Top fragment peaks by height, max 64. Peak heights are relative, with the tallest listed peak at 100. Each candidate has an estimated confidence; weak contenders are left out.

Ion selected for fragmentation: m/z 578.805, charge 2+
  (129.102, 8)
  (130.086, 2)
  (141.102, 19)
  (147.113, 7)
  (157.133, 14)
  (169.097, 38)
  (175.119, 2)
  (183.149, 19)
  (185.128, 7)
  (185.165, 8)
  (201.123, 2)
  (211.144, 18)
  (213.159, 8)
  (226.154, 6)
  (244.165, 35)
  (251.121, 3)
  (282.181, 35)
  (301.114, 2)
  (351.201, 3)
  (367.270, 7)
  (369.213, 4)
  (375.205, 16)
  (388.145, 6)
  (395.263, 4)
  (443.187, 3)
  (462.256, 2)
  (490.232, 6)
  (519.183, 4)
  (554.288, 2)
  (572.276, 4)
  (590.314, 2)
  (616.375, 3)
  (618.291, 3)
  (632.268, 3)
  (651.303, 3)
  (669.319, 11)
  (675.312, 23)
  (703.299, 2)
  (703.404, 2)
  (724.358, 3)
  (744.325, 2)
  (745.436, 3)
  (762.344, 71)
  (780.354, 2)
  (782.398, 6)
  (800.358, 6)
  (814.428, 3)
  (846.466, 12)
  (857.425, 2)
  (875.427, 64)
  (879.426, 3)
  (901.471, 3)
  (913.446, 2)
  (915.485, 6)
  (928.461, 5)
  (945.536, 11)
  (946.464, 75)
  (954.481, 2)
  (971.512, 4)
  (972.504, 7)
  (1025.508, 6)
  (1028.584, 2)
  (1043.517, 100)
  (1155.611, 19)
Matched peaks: 147.11 [y(1)], 244.17 [y(2)], 375.21 [y(3)], 490.23 [y(4)], 618.29 [y(5)], 675.31 [y(6)], 762.34 [y(7)], 875.43 [y(8)], 946.46 [y(9)], 1043.52 [y(10)], 211.14 [b(2)], 282.18 [b(3)], 395.26 [b(4)], 782.40 [b(8)], 913.45 [b(9)], 129.10 [y(1)-H2O], 130.09 [y(1)-NH3], 226.15 [y(2)-H2O], 857.43 [y(8)-H2O], 928.46 [y(9)-H2O], 1025.51 [y(10)-H2O], 183.15 [a(2)], 367.27 [a(4)], 141.10 [internal PA-CO], 157.13 [internal AL-CO], 169.10 [internal PA], 185.13 [internal AL], 201.12 [internal LS], 301.11 [internal GQD], 369.21 [internal PALS], 388.15 [internal SGQD], 554.29 [internal PALSGQ]
Candidates, best first: {"LPALSGQDMPK": 0.99}
Molecular formula: C50H85N13O16S; Intensity explained: 80%; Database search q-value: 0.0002; Measured neutral mass: 1155.595 Da; Order taken from the database: none

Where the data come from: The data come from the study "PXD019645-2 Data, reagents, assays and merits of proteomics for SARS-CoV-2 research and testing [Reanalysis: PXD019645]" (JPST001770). Digestion: trypsin. Acquisition instrument: Orbitrap Fusion Lumos.